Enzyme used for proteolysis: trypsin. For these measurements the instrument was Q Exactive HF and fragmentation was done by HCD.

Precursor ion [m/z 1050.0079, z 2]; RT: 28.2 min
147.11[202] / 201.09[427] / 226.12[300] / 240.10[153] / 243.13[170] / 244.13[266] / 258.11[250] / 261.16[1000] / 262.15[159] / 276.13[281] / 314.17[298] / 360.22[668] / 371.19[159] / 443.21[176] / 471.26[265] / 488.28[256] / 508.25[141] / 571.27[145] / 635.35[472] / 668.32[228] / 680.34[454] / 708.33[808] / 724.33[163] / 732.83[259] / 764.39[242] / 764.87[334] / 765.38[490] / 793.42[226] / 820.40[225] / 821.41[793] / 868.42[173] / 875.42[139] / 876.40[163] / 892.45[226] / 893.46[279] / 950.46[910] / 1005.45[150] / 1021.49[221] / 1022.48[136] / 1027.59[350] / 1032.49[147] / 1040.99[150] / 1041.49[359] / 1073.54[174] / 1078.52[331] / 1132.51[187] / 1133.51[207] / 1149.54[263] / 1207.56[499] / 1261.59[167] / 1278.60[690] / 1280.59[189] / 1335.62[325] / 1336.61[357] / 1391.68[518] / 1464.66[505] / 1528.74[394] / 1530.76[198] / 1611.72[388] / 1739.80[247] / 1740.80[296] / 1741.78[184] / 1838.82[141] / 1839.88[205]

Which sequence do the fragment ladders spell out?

The 2+ precursor at m/z 1050.0079 corresponds to a neutral mass of 2098.001 Da.

The y series is read from the C-terminus and starts from water plus a proton (19.018):
y1 147.11: +128.09 = K
y2 261.16: +114.05 = N
y3 360.22: +99.06 = V
y4 488.28: +128.06 = Q
y5 635.35: +147.07 = F
y6 764.39: +129.04 = E
y7 892.45: +128.06 = Q
y8 1021.49: +129.04 = E
y9 1149.54: +128.05 = Q
y10 1278.60: +129.06 = E
y11 1391.68: +113.08 = L/I
y12 1528.74: +137.06 = H
Gap between the last y ion and the whole peptide (MH+): 570.27 = a gap of unknown composition

For the b series, read from the N-terminus and start from a proton (1.007):
b2 201.09: +200.08 = possibly A + E (order not shown)
b3 314.17: +113.08 = L/I
b4 443.21: +129.04 = E
b5 571.27: +128.06 = Q
b6 708.33: +137.06 = H
b7 821.41: +113.08 = L/I
b8 950.46: +129.05 = E
b9 1078.52: +128.06 = Q
b10 1207.56: +129.04 = E
b11 1335.62: +128.06 = Q
b12 1464.66: +129.04 = E
b13 1611.72: +147.06 = F

Partial sequence: <200.08>LEQHLEQEQEFQVNK. Each L may be isoleucine.

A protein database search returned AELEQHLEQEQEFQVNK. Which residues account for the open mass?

200.08 Da is AE, whose residues add up to 200.080.
The peptide's calculated mass is 2097.997 Da.

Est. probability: 99%
Marked peaks:
y1 147.11
b2 201.09
internal EQ-H2O 240.10
internal EL 243.13
y2-NH3 244.13
internal EQ 258.11
y2 261.16
internal FQ 276.13
b3 314.17
y3 360.22
internal LEQ 371.19
b4 443.21
y4-NH3 471.26
y4 488.28
internal LEQH 508.25
b5 571.27
y5 635.35
b11²⁺ 668.32
a6 680.34
b6 708.33
b12-NH3²⁺ 724.33
b12²⁺ 732.83
y6 764.39
y12²⁺ 764.87
a7 793.42
y13-NH3²⁺ 820.40
b7 821.41
y7-NH3 875.42
y7 892.45
b8 950.46
y8 1021.49
prec-H2O²⁺ 1040.99
prec-NH3²⁺ 1041.49
b9 1078.52
y9-NH3 1132.51
y9-NH3+i 1133.51
y9 1149.54
b10 1207.56
y10-NH3 1261.59
y10 1278.60
b11 1335.62
y11 1391.68
b12 1464.66
y12 1528.74
b13 1611.72
b14 1739.80
b14+i 1740.80